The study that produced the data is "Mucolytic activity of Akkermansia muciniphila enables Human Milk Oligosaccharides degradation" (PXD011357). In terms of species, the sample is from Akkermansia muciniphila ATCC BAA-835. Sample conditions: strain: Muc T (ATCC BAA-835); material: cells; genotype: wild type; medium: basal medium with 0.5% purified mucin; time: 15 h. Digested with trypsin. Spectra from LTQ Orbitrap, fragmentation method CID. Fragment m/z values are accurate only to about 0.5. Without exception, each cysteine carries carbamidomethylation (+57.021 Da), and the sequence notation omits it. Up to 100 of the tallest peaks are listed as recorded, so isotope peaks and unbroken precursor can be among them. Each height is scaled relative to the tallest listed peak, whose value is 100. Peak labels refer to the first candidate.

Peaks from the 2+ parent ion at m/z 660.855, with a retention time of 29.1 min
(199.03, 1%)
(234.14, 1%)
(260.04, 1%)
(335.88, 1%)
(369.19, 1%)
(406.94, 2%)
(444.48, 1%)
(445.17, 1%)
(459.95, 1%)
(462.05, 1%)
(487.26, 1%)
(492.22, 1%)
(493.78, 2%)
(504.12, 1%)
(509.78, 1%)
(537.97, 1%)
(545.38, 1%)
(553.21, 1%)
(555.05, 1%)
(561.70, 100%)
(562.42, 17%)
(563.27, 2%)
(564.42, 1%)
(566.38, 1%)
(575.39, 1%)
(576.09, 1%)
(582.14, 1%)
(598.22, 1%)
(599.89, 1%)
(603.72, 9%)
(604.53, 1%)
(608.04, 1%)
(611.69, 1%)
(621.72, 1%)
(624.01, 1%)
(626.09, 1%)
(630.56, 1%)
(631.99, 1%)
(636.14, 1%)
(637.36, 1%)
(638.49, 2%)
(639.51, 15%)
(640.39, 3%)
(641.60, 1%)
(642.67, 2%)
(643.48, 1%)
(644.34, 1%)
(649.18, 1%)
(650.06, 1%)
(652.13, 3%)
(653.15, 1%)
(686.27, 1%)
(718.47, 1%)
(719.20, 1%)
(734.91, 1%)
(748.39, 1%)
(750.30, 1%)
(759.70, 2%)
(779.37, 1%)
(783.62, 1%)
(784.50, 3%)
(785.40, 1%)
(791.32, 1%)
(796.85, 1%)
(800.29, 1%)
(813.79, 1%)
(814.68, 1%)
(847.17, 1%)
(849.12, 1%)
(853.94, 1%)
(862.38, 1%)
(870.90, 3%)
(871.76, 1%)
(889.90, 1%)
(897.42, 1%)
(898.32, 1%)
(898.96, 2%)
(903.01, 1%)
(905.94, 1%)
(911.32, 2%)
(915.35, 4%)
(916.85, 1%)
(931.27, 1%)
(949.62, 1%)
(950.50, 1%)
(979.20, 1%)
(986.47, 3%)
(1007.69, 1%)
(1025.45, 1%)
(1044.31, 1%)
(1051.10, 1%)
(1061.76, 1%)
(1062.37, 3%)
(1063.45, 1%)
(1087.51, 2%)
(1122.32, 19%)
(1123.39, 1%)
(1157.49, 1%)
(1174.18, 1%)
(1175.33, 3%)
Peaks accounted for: y_10 2+ = 561.70; y_10 = 1122.32; y_10 M+1 = 1123.39
Candidates: {"VVPNYNLMGVSK": 0.99}
Modified residues: none | Calculated monoisotopic mass: 1319.6908 Da | Share of listed intensity explained: 48% | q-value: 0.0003 | From protein: Enoyl-[acyl-carrier-protein] reductase [NADH] (Amuc_1642, B2UM18) | Position in protein: 155-166 | Species: Akkermansia muciniphila